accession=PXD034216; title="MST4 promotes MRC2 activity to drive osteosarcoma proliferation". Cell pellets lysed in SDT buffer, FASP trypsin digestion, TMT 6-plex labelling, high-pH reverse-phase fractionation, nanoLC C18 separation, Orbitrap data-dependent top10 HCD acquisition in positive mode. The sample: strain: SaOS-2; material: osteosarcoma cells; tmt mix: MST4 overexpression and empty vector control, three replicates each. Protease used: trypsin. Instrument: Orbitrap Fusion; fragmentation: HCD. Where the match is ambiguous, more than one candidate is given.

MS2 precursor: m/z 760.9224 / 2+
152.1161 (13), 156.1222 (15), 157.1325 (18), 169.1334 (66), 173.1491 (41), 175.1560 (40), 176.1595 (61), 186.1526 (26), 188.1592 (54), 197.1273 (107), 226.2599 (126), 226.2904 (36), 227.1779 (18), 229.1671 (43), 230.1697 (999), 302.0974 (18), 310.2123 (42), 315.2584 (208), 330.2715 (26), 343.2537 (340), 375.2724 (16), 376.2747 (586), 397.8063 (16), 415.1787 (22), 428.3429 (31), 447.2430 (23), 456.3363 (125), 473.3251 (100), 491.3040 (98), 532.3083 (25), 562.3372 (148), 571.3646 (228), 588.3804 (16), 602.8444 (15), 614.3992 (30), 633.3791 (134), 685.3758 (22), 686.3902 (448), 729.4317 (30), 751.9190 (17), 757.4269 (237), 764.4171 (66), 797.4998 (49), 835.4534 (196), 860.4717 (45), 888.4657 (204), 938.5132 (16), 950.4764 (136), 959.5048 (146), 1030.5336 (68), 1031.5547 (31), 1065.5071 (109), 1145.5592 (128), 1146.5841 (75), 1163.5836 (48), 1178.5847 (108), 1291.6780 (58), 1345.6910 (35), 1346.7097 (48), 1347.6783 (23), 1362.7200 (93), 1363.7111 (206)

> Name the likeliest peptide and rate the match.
{"[TMT6plex]-LLDDAMAADK[TMT6plex]": "99%"}

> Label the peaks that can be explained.
376.2747,y1
491.3040,y2
562.3372,y3
633.3791,y4
764.4171,y5
835.4534,y6
950.4764,y7
1065.5071,y8
1178.5847,y9
343.2537,b1
456.3363,b2
571.3646,b3
686.3902,b4
757.4269,b5
888.4657,b6
959.5048,b7
1030.5336,b8
1145.5592,b9
315.2584,a1
428.3429,a2
729.4317,a5
860.4717,a6
751.9190,prec-H2O²⁺
302.0974,DDA internal
415.1787,LDDA internal
230.1697,intact tag

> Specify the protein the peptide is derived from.
Glyoxalase domain-containing protein 4 (GLOD4, Q9HC38), residues 289 to 298.

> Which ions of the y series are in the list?
y1, y2, y3, y4, y5, y6, y7, y8 and y9.

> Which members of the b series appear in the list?
b1, b2, b3, b4, b5, b6, b7, b8 and b9.

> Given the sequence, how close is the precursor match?
m/z (calc) = 760.9234; error = -1.3 ppm.